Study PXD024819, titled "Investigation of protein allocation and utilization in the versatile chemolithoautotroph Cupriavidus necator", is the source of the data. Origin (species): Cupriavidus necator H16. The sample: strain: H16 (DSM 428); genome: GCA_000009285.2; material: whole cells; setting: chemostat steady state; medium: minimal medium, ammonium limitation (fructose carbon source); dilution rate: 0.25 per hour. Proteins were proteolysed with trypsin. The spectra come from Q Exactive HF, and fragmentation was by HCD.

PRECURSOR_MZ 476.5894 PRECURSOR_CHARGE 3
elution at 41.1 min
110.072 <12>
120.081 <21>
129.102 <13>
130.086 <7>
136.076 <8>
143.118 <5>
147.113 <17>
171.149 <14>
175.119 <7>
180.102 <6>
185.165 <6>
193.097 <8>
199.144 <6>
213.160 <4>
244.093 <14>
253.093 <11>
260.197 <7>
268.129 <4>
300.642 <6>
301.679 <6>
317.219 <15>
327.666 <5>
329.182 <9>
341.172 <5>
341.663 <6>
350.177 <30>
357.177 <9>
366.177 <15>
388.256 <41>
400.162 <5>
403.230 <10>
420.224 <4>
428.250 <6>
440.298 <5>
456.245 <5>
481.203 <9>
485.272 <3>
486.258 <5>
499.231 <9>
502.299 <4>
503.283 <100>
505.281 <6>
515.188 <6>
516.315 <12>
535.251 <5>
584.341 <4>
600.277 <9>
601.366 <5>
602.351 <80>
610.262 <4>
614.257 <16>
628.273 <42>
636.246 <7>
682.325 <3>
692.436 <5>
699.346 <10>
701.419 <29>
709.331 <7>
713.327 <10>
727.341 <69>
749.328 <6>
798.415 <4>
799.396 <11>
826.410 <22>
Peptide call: IDHN(deam)FVVVN(deam)AGLK (0.99)
PTMs: deamidation on N4 and deamidation on N9
Molecular formula: C65H102N16O20
Monoisotopic mass: 1426.7456 Da
Precursor error: +0.5 ppm
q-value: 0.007
Source protein: 30S ribosomal protein S1 (rpsA, Q0KDH6)
Location: 36-48
Taxon: Cupriavidus necator
Fragment matches:
H immonium	110.072
F immonium	120.081
y(1)-H2O	129.102
y(1)-NH3	130.086
y(1)	147.113
internal VV-CO	171.149
internal VV	199.144
internal N(deam)AG	244.093
internal DH	253.093
y(2)	260.197
y(6)²⁺	301.679
y(3)	317.219
internal N(deam)AGL	357.177
b(3)	366.177
y(4)	388.256
internal HN(deam)F	400.162
b(4)	481.203
y(5)-NH3	486.258
internal HN(deam)FV	499.231
y(5)	503.283
internal DHN(deam)F	515.188
a(5)	600.277
y(6)	602.351
b(5)-H2O	610.262
b(5)	628.273
a(6)	699.346
y(7)	701.419
b(6)-H2O	709.331
b(6)	727.341
a(7)	798.415
b(7)	826.410